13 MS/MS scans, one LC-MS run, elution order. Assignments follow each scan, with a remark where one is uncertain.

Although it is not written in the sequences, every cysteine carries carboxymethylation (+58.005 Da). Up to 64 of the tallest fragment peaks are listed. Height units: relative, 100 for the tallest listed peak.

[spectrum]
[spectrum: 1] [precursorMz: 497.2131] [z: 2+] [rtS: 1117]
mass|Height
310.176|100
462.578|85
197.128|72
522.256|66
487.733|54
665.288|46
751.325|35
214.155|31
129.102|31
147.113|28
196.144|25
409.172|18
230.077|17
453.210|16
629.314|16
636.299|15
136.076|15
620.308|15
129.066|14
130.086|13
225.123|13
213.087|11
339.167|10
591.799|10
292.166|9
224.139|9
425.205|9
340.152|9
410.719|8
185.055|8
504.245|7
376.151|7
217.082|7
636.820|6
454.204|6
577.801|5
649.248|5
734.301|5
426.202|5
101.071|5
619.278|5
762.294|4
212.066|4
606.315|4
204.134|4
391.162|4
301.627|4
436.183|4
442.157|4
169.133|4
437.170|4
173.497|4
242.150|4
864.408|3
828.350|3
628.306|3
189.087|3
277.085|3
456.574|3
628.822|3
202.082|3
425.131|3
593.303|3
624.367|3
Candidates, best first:
1) TDASDVKPC (confidence 90%)
Formula: C39H64N10O18S
Matched intensity: 3%
Stretches of unproven order: T1-D2, A3-S4, V6-K7, P8-C9
Identified fragments:
a2: 189.09
b2: 217.08
y2: 277.09
y5-NH3++: 301.63
y4: 504.25
y5: 619.28
Another precursor seems to contribute: QIDNPDYK [z=2] - y1 147.11, b2 242.15, y2 310.18, y3 425.21, y4 522.26, y5 636.30, y6 751.33, y7 864.41

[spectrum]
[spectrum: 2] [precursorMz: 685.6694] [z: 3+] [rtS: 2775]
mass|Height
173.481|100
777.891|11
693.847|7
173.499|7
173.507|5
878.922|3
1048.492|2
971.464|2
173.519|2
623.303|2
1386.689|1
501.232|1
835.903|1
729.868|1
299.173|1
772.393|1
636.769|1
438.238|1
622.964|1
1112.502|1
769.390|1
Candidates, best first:
1) LGQSDPAPLQHQMDVYQK (confidence 90%)
Formula: C89H139N25O29S
Matched intensity: 20%
Stretches of unproven order: G2-Q3, S4-D5, P6-A7, P8-Q10, H11-V15, Y16-K18
Identified fragments:
b3: 299.17
y3: 438.24
b5: 501.23
y11++: 693.85
y13++: 777.89
y15++: 878.92
y17++: 971.46
y8: 1048.49
y11: 1386.69

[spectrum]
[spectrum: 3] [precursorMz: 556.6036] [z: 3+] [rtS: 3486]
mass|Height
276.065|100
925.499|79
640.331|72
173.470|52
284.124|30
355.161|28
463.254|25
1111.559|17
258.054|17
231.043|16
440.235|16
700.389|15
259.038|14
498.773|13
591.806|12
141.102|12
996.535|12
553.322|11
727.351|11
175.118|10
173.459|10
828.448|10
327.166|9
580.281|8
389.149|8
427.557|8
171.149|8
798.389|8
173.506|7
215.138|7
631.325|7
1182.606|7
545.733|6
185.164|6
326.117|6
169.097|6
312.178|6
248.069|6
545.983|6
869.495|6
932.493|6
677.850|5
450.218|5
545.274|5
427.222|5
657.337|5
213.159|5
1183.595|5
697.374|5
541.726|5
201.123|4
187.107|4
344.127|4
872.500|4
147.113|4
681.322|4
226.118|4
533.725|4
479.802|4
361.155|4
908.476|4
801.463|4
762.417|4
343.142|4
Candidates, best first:
1) CNIPADAPQFIQHR (confidence 99%)
Formula: C72H110N22O22S
Matched intensity: 68%
Stretches of unproven order: C1-N2
Identified fragments:
int PA-CO: 141.10
int PA: 169.10
y1: 175.12
int PQ: 226.12
a2: 248.07
b2-H2O: 258.05
b2-NH3: 259.04
b2: 276.07
int PAD: 284.12
y2: 312.18
int PADA: 355.16
a3: 361.16
b3: 389.15
y11+++: 427.22
y3: 440.24
y7++: 463.25
y8++: 498.77
y4: 553.32
y10++: 591.81
y11-H2O++: 631.33
y11++: 640.33
y5: 700.39
y6: 828.45
y7-NH3: 908.48
y7: 925.50
y8: 996.54
y9: 1111.56
y10: 1182.61

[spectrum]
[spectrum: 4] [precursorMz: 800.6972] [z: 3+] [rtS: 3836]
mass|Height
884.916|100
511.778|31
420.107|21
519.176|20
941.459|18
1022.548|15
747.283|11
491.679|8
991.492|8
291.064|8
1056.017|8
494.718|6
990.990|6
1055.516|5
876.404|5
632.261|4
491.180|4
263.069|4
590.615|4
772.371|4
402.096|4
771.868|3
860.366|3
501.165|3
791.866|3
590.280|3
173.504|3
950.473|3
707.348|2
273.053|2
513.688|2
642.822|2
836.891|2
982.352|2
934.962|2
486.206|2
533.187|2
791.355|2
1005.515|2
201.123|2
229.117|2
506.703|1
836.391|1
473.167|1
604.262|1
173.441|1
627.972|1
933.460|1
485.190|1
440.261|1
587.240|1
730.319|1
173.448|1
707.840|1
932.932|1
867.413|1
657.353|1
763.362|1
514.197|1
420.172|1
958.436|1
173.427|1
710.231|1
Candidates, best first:
1) CEEVIPEEEFDPQNSRPAPR (confidence 99%)
Formula: C101H154N28O38S
Matched intensity: 82%
Stretches of unproven order: C1-E2, F10-D11, P12-R16, P17-R20
Identified fragments:
int EV-CO: 201.12
int EV: 229.12
a2: 263.07
b2-H2O: 273.05
b2: 291.06
b3-H2O: 402.10
b3: 420.11
y4: 440.26
int PEEE: 485.19
a4: 491.18
b4-H2O: 501.17
y9++: 511.78
b4: 519.18
a5: 604.26
b5: 632.26
y11++: 642.82
y12++: 707.35
int PEEEFD: 747.28
y13-NH3++: 763.36
y13++: 771.87
y13++ iso1: 772.37
y14++: 836.39
y14++ iso1: 836.89
y15-NH3++: 876.40
y15++: 884.92
y16++: 941.46
y17++: 990.99
y17++ iso1: 991.49
y9-NH3: 1005.52
y9: 1022.55
y18++: 1055.52
y18++ iso1: 1056.02

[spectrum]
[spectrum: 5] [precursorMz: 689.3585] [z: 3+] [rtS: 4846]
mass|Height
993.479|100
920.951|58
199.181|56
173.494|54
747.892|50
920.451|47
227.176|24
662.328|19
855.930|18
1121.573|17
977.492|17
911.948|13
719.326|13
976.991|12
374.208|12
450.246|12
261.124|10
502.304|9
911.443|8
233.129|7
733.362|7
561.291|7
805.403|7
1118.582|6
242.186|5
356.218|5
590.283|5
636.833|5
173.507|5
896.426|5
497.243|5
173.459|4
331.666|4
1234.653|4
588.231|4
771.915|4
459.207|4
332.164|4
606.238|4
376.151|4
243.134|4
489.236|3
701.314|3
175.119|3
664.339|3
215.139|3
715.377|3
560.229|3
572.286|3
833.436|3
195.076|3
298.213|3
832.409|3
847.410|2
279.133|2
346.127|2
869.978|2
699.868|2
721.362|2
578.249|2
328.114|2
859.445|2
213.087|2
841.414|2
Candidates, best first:
1) LLETDPYLKPYAPDFQR (confidence 99%)
Formula: C97H144N22O28
Matched intensity: 80%
Stretches of unproven order: P6-Y7, P13-D14, F15-Q16
Identified fragments:
y1: 175.12
a2: 199.18
int DP: 213.09
int LE-CO: 215.14
b2: 227.18
int PY-CO: 233.13
int LK: 242.19
int LE: 243.13
int PY: 261.12
int ETD-H2O: 328.11
y5++: 331.67
int ETD: 346.13
b3: 356.22
int PYL: 374.21
int DPY: 376.15
y3: 450.25
int LETD: 459.21
int DPYL: 489.24
y8++: 497.24
int PYLK: 502.30
y9++: 561.29
y5: 662.33
y6: 733.36
y12++: 747.89
y13++: 805.40
b7: 832.41
y14-NH3++: 847.41
y14++: 855.93
y7: 896.43
y15-H2O++: 911.44
y15-H2O++ iso1: 911.95
y15++: 920.45
y15++ iso1: 920.95
y16++: 976.99
y16++ iso1: 977.49
y8: 993.48
y9: 1121.57
y10: 1234.65

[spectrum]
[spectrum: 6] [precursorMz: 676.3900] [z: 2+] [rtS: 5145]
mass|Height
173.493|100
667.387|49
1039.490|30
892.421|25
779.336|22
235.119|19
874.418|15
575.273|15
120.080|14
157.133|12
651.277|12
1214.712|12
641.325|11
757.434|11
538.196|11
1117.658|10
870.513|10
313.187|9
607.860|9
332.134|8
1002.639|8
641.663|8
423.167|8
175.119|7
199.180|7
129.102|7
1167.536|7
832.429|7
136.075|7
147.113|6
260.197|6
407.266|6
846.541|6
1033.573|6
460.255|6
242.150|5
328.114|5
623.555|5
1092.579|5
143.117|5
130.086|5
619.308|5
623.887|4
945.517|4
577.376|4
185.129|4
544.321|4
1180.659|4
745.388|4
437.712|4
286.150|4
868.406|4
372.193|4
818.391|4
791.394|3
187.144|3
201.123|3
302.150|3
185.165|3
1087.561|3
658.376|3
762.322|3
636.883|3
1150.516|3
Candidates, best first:
1) HPDGVAVVGIFLK (confidence 99%)
Formula: C64H102N16O16
Matched intensity: 30%
Stretches of unproven order: G4-V5, A6-V8
Identified fragments:
imm. F: 120.08
y1-H2O: 129.10
y1-NH3: 130.09
y1: 147.11
b2: 235.12
y2: 260.20
b3-H2O: 332.13
y3: 407.27
y5: 577.38
y12++: 607.86
precursor-H2O++: 667.39
b9: 832.43
y8: 846.54
b10: 945.52
y10: 1002.64
b11: 1092.58
y11: 1117.66
y12: 1214.71

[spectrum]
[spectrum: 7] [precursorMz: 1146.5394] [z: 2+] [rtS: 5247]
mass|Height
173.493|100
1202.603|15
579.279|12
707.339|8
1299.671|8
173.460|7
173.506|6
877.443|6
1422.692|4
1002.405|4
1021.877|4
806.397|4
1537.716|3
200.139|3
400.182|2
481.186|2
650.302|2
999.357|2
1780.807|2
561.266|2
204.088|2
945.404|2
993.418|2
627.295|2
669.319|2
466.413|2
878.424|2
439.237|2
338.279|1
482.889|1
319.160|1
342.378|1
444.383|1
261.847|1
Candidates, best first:
1) NIGDINQDGYPDIAVGAPYDGK (confidence 90%)
Formula: C100H150N26O36
Matched intensity: 29%
Stretches of unproven order: N1-D4, I5-Q7, G9-Y10, P11-I13, P18-Y19, D20-K22
Identified fragments:
a2: 200.14
y3: 319.16
b4: 400.18
y5-H2O: 561.27
y5: 579.28
y6: 650.30
y7: 707.34
y8: 806.40
y9: 877.44
y12: 1202.60
y14: 1422.69
y15: 1537.72

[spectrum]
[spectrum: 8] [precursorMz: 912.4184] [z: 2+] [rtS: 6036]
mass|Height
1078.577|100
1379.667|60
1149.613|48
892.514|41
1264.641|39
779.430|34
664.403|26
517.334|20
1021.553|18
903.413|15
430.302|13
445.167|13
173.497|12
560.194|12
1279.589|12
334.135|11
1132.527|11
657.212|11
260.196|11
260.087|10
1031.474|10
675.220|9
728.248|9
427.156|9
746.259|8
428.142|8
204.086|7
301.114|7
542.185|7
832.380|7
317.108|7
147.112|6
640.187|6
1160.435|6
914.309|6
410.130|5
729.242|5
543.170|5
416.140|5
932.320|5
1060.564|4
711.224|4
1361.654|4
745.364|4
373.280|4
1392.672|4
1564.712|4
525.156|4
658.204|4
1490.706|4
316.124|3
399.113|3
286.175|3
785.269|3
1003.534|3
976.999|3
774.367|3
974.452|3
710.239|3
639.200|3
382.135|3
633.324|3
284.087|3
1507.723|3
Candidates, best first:
1) SGDGQDDAGELDFSGLLK (confidence 99%)
Formula: C76H118N20O32
Matched intensity: 81%
Stretches of unproven order: S1-D3
Identified fragments:
y1: 147.11
b3: 260.09
y2: 260.20
int DGQ: 301.11
b4: 317.11
y3: 373.28
int DGQD: 416.14
b5-H2O: 427.16
b5-NH3: 428.14
y4: 430.30
b5: 445.17
y5: 517.33
b6-H2O: 542.19
b6-NH3: 543.17
b6: 560.19
b7-H2O: 657.21
y6: 664.40
b7: 675.22
b8-H2O: 728.25
y14-H2O++: 745.36
b8: 746.26
y15-NH3++: 774.37
y7: 779.43
b9-H2O: 785.27
y8: 892.51
precursor-H2O++: 903.41
b10-H2O: 914.31
b10: 932.32
y9: 1021.55
y10-H2O: 1060.56
y10: 1078.58
y11: 1149.61
b12: 1160.44
y12: 1264.64
y13-H2O: 1361.65
y13: 1379.67
y14-NH3: 1490.71
y14: 1507.72
Another precursor seems to contribute: TLAFLFTGAAGADAEAGGGK [z=2] - b3 286.18, y10 832.38, y12 974.45, y13 1031.47, y14 1132.53, y15 1279.59, y16 1392.67

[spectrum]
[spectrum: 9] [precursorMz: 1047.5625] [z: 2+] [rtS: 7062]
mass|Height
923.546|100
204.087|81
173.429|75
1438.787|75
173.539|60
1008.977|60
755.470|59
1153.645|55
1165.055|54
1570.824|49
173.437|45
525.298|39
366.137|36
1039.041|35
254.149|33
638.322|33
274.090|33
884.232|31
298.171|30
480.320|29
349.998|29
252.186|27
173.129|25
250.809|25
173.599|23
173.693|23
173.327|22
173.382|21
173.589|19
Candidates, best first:
1) GPVVTAMGDLTEPAPLLDLGK (confidence 90%)
Formula: C93H156N22O30S
Matched intensity: 35%
Stretches of unproven order: G1-V3, V4-A6, G8-L10, T11-E12, P13-A14, P15-K21
Identified fragments:
b3: 254.15
b6: 525.30
b7-H2O: 638.32
y7: 755.47
y9: 923.55
precursor-NH3++: 1039.04
y11: 1153.65
y14: 1438.79

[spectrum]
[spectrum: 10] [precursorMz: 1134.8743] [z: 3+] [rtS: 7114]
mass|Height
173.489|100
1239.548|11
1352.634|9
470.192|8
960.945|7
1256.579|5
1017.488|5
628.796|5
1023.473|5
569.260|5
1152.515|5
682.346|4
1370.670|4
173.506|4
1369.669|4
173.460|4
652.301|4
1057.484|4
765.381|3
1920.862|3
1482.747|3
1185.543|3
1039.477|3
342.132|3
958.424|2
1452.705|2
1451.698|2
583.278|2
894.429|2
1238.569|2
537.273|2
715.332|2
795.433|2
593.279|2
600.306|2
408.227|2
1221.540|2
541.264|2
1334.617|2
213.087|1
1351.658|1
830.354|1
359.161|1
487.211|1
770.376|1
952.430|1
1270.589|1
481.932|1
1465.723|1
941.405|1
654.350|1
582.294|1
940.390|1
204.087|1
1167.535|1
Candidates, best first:
1) AGTQELDDQVQAILPDEQVLSEEEIDENFK (confidence 98%)
Formula: C145H228N36O58
Matched intensity: 52%
Stretches of unproven order: A1-E5, P15-Q18, N28-K30
Identified fragments:
int PD: 213.09
int PDE: 342.13
int TQE: 359.16
y3: 408.23
b5-NH3: 470.19
b5: 487.21
y4: 537.27
int PDEQV: 569.26
b6-H2O: 582.29
b6-NH3: 583.28
b6: 600.31
y5: 652.30
int PDEQVL: 682.35
b7: 715.33
y6: 765.38
b8: 830.35
y7: 894.43
b9-NH3: 941.41
y16-NH3++: 952.43
b9: 958.42
y16++: 960.95
y17++: 1017.49
y8: 1023.47
b10-H2O: 1039.48
b10: 1057.48
y9: 1152.52
b11-H2O: 1167.54
b11: 1185.54
y10-H2O: 1221.54
b12-H2O: 1238.57
y10: 1239.55
b12: 1256.58
y11-H2O: 1334.62
b13-H2O: 1351.66
y11: 1352.63
b13: 1369.67
b13 iso1: 1370.67
y12: 1451.70
y12 iso1: 1452.71
b14-NH3: 1465.72
b14: 1482.75
y16: 1920.86

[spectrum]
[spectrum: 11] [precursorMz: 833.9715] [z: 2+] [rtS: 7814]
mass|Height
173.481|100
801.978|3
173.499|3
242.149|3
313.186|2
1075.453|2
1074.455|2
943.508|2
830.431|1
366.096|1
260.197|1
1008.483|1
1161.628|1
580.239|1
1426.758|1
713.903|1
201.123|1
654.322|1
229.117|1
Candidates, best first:
1) LQALDLAHWLM(+15.99)VLK (confidence 90%)
Formula: C78H127N19O19S
Matched intensity: 6%
Stretches of unproven order: L1-Q2, L4-L10, M11-V12, L13-K14
Identified fragments:
b2: 242.15
y2: 260.20
b3: 313.19
b10: 1161.63

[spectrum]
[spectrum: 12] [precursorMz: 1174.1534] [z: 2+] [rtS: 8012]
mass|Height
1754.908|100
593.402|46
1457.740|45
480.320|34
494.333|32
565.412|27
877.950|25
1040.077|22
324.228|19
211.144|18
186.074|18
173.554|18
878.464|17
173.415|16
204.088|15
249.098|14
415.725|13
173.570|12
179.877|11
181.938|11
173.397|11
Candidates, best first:
1) LGVPLLPLSPEVYLGAAEAPGAGR (confidence 60%)
Identified fragments:
int PL: 211.14
int PLL: 324.23
b5: 480.32
a6: 565.41
b6: 593.40
y18++: 877.95
y15: 1457.74
y18: 1754.91

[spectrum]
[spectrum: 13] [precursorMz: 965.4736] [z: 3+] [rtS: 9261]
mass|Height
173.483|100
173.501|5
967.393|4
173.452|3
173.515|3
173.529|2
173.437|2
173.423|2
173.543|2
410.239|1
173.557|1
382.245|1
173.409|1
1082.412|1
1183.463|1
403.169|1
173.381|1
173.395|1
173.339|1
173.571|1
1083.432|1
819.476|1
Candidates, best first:
1) CLQILAAGLFLPGSVGITDPCESGNFR (confidence 60%)
Identified fragments:
b3: 403.17
y8: 967.39
y9: 1082.41
y10: 1183.46

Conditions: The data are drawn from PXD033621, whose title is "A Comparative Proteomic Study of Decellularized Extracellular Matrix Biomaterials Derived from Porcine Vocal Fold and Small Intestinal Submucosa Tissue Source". The sample comes from Sus scrofa. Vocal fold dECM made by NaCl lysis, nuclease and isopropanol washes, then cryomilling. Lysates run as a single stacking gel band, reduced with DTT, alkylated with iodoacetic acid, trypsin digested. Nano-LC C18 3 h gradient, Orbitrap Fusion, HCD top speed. The sample: material: vocal fold; treatment: native (not decellularized). The protease here was trypsin. Measurements were performed with Orbitrap Fusion as the instrument.